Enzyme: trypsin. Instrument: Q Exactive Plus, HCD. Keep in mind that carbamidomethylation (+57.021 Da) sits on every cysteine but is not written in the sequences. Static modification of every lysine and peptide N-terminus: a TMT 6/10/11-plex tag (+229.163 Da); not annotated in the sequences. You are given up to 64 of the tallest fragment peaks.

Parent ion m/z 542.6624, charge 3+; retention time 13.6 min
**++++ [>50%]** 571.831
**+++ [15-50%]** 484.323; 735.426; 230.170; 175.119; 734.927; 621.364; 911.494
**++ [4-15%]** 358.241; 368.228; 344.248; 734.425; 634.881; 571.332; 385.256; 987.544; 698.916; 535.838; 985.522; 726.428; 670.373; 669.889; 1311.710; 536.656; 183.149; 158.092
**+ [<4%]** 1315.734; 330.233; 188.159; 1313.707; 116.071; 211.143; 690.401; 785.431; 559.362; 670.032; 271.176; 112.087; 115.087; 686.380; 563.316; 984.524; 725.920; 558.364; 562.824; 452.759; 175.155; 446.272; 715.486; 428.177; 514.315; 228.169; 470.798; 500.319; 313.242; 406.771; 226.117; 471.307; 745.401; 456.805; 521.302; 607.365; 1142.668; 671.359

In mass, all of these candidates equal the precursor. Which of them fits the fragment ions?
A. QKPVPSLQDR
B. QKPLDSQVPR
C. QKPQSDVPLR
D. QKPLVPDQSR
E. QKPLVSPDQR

QKPQSDVPLR, labeled C. Tally of matched b and y ions: 7 for A, 7 for B, 16 for C, 7 for D and 7 for E.

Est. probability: 0.99
Identified fragments: b6++ = 571.831, y4 = 484.323, whole tag = 230.170, y1 = 175.119, b7++ = 621.364, y8 = 911.494, b2++ = 358.241, y3-NH3 = 368.228, y9++ = 634.881, y3 = 385.256, b9++ = 726.428, b8++ = 669.889, parent-H2O+++ = 536.656, internal PL-CO = 183.149, y1-NH3 = 158.092, a1 = 330.233, internal PL = 211.143, y2-NH3 = 271.176, imm. R-NH3 = 112.087, y6 = 686.380, b6-NH3++ = 563.316, b6-H2O++ = 562.824, b2 = 715.486, internal PQSD = 428.177, b5++ = 514.315, b4++ = 470.798, b3++ = 406.771, internal PQ = 226.117, b6 = 1142.668